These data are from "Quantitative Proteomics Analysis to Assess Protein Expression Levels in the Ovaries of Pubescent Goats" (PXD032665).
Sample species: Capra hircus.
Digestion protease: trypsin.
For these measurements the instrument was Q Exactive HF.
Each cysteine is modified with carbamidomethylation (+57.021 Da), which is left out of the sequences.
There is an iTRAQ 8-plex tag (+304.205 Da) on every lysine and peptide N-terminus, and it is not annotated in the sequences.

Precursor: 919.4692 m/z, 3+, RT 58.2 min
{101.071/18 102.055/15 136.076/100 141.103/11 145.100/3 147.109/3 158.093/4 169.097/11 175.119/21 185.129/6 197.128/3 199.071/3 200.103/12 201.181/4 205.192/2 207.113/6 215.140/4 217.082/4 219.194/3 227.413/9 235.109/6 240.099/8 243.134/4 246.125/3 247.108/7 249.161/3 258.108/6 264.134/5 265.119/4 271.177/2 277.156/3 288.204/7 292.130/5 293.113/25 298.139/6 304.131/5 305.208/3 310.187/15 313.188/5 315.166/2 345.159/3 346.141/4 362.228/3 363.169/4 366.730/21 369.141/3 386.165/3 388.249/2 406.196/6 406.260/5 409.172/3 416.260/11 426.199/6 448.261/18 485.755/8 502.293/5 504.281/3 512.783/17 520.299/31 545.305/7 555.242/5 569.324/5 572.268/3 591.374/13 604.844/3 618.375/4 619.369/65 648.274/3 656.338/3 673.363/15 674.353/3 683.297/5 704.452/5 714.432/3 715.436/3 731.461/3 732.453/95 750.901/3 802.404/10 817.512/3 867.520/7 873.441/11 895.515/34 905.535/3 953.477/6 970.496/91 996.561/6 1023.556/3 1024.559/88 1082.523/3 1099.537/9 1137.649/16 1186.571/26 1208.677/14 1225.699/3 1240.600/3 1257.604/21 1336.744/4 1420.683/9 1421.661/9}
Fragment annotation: 175.119 is y1 +R | 288.204 is y2 +L | 416.260 is y3 +Q | 545.305 is y4 +E | 673.363 is y5 +Q | 802.404 is y6 +E | 873.441 is y7 +A | 970.496 is y8 +P | 485.755 is y8(2+) | 1099.537 is y9 +E | 1186.571 is y10 +S | 1257.604 is y11 +A | 1420.683 is y12 +Y | 406.260 is b1 +T | 520.299 is b2 +N | 619.369 is b3 +V | 732.453 is b4 +L | 895.515 is b5 +Y | 1024.559 is b6 +E | 1137.649 is b7 +L | 1208.677 is b8 +A | 1336.744 is b9 +Q | 158.093 is y1-NH3 | 271.177 is y2-NH3 | 656.338 is y5-NH3 | 953.477 is y8-NH3 | 1082.523 is y9-NH3 | 502.293 is b2-H2O | 715.436 is b4-NH3 | 591.374 is a3 | 867.520 is a5 | 996.561 is a6 | 141.103 is internal PA-CO | 169.097 is internal PA | 185.129 is internal LA | 199.071 is internal SE-H2O | 200.103 is internal AQ | 207.113 is internal YA-CO | 215.140 is internal EL-CO | 217.082 is internal SE | 235.109 is internal YA | 240.099 is internal EQ-H2O | 243.134 is internal EL | 249.161 is internal LY-CO | 258.108 is internal EQ | 264.134 is internal QY-CO | 265.119 is internal YE-CO | 277.156 is internal LY | 292.130 is internal QY | 293.113 is internal YE | 298.139 is internal EPA | 313.188 is internal LAQ | 363.169 is internal AQY | 386.165 is internal QEQ | 406.196 is internal LYE | 426.199 is internal PAEQ | 555.242 is internal PAEQE | 683.297 is internal PAEQEQ | 101.071 is imm(Q) | 102.055 is imm(E) | 136.076 is imm(Y)
Interpretation: TNVLYELAQYASEPAEQEQLR 99%
PTMs: only the fixed ones; Precursor mass error: -4.1 ppm; Explained intensity: 83%; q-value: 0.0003; Protein's organism: Capra hircus; Order not shown by the fragments: none